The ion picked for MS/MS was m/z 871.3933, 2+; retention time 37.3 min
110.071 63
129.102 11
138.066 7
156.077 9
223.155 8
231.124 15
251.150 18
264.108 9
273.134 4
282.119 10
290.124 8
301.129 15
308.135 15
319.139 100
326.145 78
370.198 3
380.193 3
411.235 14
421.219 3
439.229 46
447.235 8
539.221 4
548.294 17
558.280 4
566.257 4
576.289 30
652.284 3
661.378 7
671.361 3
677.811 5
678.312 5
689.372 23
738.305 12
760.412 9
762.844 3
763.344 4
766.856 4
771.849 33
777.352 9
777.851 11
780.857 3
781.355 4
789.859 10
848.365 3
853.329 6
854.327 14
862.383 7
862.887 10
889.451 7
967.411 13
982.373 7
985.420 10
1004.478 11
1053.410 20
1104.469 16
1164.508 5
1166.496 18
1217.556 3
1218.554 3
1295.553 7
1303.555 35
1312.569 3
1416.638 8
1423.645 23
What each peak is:
319.14: y2
326.15: b3
110.07: immonium H
439.23: b4
1303.56: y10
771.85: b13-H2O++
576.29: b5
1423.65: b12
689.37: b6
1053.41: y8
1166.50: y9
251.15: internal HL
548.29: a5
301.13: y2-H2O
308.14: b3-H2O
411.24: a4
738.31: y5
777.85: y12++ M+1
1004.48: b9
862.89: parent-H2O++ M+1
760.41: b7
777.35: y12++
1416.64: y11
223.16: internal HL-CO
447.24: y3
1295.55: b11
862.38: parent-H2O++
982.37: y7
889.45: b8
661.38: a6
853.33: y6
1164.51: b10
781.36: b13++ M+1
558.28: b5-H2O
780.86: b13++
671.36: b6-H2O
652.28: y10++
421.22: b4-H2O
Putative IDs:
1) STHLHLAEDC[Carbamidomethyl]MKHY, 99%
Formula: C74H112N22O23S2 | Calculated mass: 1740.7712 Da | Intensity explained: 79% | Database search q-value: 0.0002 | From protein: Syntaxin-binding protein 1 (STXBP1, P61764) | Location: 345-358 | Stretches of unproven order: S1-T2

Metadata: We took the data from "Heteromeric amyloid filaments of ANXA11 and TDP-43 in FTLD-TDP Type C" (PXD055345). In terms of species, the sample is from Homo sapiens. Protease for the digest: chymotrypsin. MS2 spectra: HCD, acquired on Q Exactive Plus.